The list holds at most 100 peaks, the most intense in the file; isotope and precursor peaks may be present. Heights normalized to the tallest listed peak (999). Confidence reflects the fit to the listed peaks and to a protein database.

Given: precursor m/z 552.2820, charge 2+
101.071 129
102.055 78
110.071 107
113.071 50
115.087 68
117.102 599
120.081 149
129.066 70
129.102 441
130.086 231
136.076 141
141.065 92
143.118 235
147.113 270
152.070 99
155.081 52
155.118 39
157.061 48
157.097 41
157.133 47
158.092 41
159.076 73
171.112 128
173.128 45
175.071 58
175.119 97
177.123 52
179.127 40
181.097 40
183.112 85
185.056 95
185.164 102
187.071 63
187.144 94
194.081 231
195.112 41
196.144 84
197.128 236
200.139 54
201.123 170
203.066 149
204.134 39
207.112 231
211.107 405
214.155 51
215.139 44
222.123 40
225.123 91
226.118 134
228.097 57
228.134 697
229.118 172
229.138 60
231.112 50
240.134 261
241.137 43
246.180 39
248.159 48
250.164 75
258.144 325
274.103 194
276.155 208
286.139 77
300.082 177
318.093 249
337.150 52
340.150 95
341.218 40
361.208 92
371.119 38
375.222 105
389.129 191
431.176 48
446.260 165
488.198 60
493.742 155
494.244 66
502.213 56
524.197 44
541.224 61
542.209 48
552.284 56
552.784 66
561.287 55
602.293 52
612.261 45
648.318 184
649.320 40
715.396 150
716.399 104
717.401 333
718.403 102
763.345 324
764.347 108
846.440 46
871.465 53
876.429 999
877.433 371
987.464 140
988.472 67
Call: VQLDSDAVEK (99%)
Monoisotopic mass: 1102.5506 Da
Precursor mass error: -1.1 ppm
Taxon: Brugia malayi
Neutral mass: 1102.549 Da
Order not shown by the fragments: V1-Q2
Ion assignments:
| m/z | ion |
|---|---|
| 101.071 | imm(Q) |
| 102.055 | imm(E) |
| 129.102 | y(1)-H2O |
| 130.086 | y(1)-NH3 |
| 147.113 | y(1) |
| 200.139 | a(2) |
| 211.107 | b(2)-NH3 |
| 228.134 | b(2) |
| 229.138 | b(2) M+1 |
| 258.144 | y(2)-H2O |
| 274.103 | internal SDA |
| 276.155 | y(2) |
| 286.139 | internal DAV |
| 300.082 | internal DSD-H2O |
| 318.093 | internal DSD |
| 341.218 | b(3) |
| 375.222 | y(3) |
| 389.129 | internal DSDA |
| 431.176 | internal LDSD |
| 446.260 | y(4) |
| 493.742 | y(9)-H2O^2 |
| 494.244 | y(9)-H2O^2 M+1 |
| 552.284 | p^2 |
| 552.784 | p^2 M+1 |
| 561.287 | y(5) |
| 648.318 | y(6) |
| 649.320 | y(6) M+1 |
| 763.345 | y(7) |
| 764.347 | y(7) M+1 |
| 876.429 | y(8) |
| 877.433 | y(8) M+1 |
| 987.464 | y(9)-NH3 |
| 988.472 | y(9)-NH3 M+1 |

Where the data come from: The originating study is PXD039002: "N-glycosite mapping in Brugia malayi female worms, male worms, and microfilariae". Taxon: Brugia malayi. The digest was prepared with trypsin. MS/MS on Q Exactive, fragmentation by HCD.